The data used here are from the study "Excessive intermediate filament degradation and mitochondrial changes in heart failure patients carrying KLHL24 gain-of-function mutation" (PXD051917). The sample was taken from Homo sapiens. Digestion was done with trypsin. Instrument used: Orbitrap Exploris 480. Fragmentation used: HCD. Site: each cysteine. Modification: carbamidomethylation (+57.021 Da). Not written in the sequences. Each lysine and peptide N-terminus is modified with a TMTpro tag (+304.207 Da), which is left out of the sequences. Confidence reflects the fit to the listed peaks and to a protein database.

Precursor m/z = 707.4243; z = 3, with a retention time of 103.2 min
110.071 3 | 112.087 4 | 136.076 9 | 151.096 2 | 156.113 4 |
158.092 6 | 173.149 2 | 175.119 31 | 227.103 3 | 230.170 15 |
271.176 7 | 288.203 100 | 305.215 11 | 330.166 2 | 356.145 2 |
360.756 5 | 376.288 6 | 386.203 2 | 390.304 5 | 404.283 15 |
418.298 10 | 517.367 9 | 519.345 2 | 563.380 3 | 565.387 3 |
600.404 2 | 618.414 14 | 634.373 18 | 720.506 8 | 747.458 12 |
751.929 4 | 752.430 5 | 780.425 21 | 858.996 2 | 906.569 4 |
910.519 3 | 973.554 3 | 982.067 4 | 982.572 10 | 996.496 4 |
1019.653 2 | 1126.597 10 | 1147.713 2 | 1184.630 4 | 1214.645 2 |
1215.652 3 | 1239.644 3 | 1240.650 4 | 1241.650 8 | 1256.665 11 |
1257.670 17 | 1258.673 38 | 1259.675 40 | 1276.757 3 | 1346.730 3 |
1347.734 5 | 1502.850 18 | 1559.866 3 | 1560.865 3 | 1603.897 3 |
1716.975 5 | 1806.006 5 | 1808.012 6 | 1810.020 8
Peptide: VLTPEEQLADKLR
Confidence: confident, 99%
Modified residues: only the fixed ones
Elemental formula: C82[13C]14H164N20[15N]4O28
Explained intensity: 47%
Cleavages seen: 10 of 12
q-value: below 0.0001
Source protein: Eukaryotic translation initiation factor 3 subunit J (EIF3J, O75822)
Protein positions: 107-119
Neutral mass: 2119.251 Da
Ions assigned:
110.071 3 ? | 112.087 4 R-NH3 immonium | 136.076 9 ? | 151.096 2 ? | 156.113 4 ? |
158.092 6 y1-NH3 | 173.149 2 ? | 175.119 31 y1 | 227.103 3 internal PE | 230.170 15 ? |
271.176 7 y2-NH3 | 288.203 100 y2 | 305.215 11 intact tag | 330.166 2 ? | 356.145 2 internal PEE |
360.756 5 y3++ | 376.288 6 a1 | 386.203 2 ? | 390.304 5 ? | 404.283 15 b1 |
418.298 10 ? | 517.367 9 b2 | 519.345 2 ? | 563.380 3 ? | 565.387 3 ? |
600.404 2 b3-H2O | 618.414 14 b3 | 634.373 18 ? | 720.506 8 y3 | 747.458 12 ? |
751.929 4 y10++ | 752.430 5 y10++ isotope | 780.425 21 ? | 858.996 2 y12++ | 906.569 4 y5 |
910.519 3 ? | 973.554 3 b6 | 982.067 4 ? | 982.572 10 ? | 996.496 4 ? |
1019.653 2 y6 | 1126.597 10 ? | 1147.713 2 y7 | 1184.630 4 ? | 1214.645 2 ? |
1215.652 3 ? | 1239.644 3 ? | 1240.650 4 ? | 1241.650 8 ? | 1256.665 11 ? |
1257.670 17 ? | 1258.673 38 ? | 1259.675 40 ? | 1276.757 3 y8 | 1346.730 3 ? |
1347.734 5 ? | 1502.850 18 y10 | 1559.866 3 ? | 1560.865 3 ? | 1603.897 3 y11 |
1716.975 5 y12 | 1806.006 5 ? | 1808.012 6 ? | 1810.020 8 ?
Probably co-isolated: ITDLYTDLR, charge 2, m/z 707.40; its peaks: 519.345 = b2, 634.373 = b3, 747.458 = b4, 780.425 = y6, 910.519 = b5, 996.496 = y8, 1126.597 = b7